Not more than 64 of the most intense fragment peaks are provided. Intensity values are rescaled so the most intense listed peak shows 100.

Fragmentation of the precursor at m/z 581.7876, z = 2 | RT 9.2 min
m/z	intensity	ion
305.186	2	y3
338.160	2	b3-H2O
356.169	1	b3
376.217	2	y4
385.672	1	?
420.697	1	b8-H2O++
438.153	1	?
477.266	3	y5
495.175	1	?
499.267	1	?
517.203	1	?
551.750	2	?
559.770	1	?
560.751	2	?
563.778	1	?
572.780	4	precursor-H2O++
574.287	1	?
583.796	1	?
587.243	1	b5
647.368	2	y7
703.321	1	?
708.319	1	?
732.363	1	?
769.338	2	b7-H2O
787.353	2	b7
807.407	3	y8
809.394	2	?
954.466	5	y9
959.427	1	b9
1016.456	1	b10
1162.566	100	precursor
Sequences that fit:
- HAFC(+57.02)AVTATGK (0.99)
Modifications: carbamidomethylation on C4
Chemical formula: C50H79N15O15S
Precursor mass error: +0.5 ppm
Bonds covered: 9 of 10
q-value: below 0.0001
From protein: Adenosylhomocysteinase (Amuc_0818, B2UQB6)
Residues: 229-239
Precursor neutral mass: 1161.561 Da

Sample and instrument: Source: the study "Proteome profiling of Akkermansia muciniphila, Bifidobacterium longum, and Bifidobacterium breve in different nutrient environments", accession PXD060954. Sampled organism(s): Akkermansia muciniphila ATCC BAA-835. Conditions of this sample: strain: ATCC BAA-835; treatment: monoculture; medium: BHI base medium; material: cell pellet; time: 24 h. Peptides were generated by digestion with trypsin. Data acquired on timsTOF Pro.